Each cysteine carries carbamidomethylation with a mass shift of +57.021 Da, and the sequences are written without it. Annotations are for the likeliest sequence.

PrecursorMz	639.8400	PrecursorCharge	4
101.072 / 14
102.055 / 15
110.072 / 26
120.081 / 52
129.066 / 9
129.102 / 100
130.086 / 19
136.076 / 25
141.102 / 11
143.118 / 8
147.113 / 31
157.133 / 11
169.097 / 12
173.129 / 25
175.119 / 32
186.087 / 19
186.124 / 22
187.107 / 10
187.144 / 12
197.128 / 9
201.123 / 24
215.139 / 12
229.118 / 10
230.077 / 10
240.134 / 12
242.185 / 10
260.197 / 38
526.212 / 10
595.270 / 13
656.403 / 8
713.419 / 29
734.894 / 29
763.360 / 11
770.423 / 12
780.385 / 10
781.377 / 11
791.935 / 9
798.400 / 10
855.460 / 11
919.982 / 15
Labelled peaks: 147.113 y1 +K; 260.197 y2 +I; 656.403 y6; 713.419 y7 +G; 770.423 y15²⁺; 129.102 y1-H2O; 130.086 y1-NH3; 242.185 y2-H2O; 102.055 imm(E)
First choice: [Acetyl]-M[Oxidation]KGEVDVSLANVEGDLKGPALDIK - 0.90
PTMs: acetylation on the N-terminus and oxidation on M1 | Formula: C110H186N28O39S | Monoisotopic mass: 2555.3153 Da | Share of listed intensity explained: 35% | Backbone bonds with an ion: 5 of 23 | Organism: Homo sapiens | Neutral mass: 2555.331 Da | Stretches of unproven order: M1-L9, A10-K17, P19-D22

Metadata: This sample is of Homo sapiens origin. Sample details: material: peripheral blood mononuclear cells; treatment: inflammatory stimulation plus dexamethasone; extract: nuclear proteins; method: Q Exactive LC-MS/MS. The protease used was trypsin. Frag. method: HCD.